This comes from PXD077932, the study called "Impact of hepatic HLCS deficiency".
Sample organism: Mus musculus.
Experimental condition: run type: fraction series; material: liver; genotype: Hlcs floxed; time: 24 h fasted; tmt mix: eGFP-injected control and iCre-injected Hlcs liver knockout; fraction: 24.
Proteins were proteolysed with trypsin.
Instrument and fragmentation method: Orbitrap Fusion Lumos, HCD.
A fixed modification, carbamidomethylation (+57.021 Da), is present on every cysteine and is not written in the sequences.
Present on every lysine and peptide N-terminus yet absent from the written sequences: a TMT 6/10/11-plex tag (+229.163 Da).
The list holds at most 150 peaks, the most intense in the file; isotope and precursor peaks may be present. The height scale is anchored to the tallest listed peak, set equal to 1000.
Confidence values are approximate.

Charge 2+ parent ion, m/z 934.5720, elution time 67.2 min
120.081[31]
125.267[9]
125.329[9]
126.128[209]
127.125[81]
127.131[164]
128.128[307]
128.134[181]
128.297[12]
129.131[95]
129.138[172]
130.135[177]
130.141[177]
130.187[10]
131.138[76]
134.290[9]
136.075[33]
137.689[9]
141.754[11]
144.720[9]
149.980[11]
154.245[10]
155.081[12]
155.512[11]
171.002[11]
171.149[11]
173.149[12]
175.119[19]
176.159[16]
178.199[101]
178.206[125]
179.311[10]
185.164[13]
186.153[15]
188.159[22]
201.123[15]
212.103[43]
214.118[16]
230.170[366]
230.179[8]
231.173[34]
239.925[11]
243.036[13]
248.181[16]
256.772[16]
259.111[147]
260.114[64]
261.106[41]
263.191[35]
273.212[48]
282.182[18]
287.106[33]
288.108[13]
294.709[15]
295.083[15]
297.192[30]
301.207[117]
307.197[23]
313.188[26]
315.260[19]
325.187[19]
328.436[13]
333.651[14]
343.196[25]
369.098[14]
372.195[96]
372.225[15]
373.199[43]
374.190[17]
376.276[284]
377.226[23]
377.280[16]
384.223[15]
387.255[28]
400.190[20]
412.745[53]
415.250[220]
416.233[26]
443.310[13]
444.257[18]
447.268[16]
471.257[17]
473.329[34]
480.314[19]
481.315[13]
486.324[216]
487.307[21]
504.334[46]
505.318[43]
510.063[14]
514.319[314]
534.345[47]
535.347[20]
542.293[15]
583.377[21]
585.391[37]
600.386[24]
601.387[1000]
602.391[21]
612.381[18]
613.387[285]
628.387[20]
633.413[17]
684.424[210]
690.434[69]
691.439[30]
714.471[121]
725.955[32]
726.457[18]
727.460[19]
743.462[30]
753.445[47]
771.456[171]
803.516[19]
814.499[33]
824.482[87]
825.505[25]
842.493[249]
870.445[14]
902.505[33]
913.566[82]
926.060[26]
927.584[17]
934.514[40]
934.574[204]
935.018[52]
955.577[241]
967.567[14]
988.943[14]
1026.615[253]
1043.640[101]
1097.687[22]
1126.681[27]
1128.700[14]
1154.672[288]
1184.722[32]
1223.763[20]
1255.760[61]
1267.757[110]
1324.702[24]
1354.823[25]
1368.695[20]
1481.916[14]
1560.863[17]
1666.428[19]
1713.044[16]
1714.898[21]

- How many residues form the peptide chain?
  Residues: 14.

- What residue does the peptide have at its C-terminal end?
  That is lysine (K).

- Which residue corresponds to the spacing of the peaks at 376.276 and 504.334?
  The gap amounts to 128.058; the matching residue is glutamine (Q) at residue mass 128.059.

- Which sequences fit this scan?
  ANVVASALAQIPQK (confidence 99%)

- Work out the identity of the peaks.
  reporter (126.128) | reporter (127.125) | reporter (127.131) | reporter (128.128) | reporter (128.134) | reporter (129.131) | reporter (129.138) | reporter (130.135) | reporter (130.141) | reporter (131.138) | int NV (214.118) | intact tag (230.170) | intact tag 13C (231.173) | a1 (273.212) | b1 (301.207) | int NVV (313.188) | int ASAL (343.196) | y1 (376.276) | y1 13C (377.280) | int NVVA (384.223) | a2 (387.255) | b2 (415.250) | a3 (486.324) | y2-NH3 (487.307) | y2 (504.334) | y7-NH3++ (505.318) | b3 (514.319) | y3-H2O (583.377) | a4 (585.391) | y3 (601.387) | y3 13C (602.391) | b4 (613.387) | y10++ (628.387) | b5 (684.424) | y4 (714.471) | a6 (743.462) | b6-H2O (753.445) | b6 (771.456) | a7 (814.499) | b7-H2O (824.482) | y5-NH3 (825.505) | b7 (842.493) | y6 (913.566) | parent-NH3++ (926.060) | a8 (927.584) | parent++ (934.574) | b8 (955.577) | b9 (1026.615) | y8 (1097.687) | a10 (1126.681) | b10 (1154.672) | y9 (1184.722) | y10 (1255.760) | b11 (1267.757) | y11 (1354.823)

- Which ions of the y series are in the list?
  y1, y2, y3, y4, y6, y8, y9, y10 and y11.

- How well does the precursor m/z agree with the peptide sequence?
  theoretical_mz=934.5721; error=-0.1 ppm.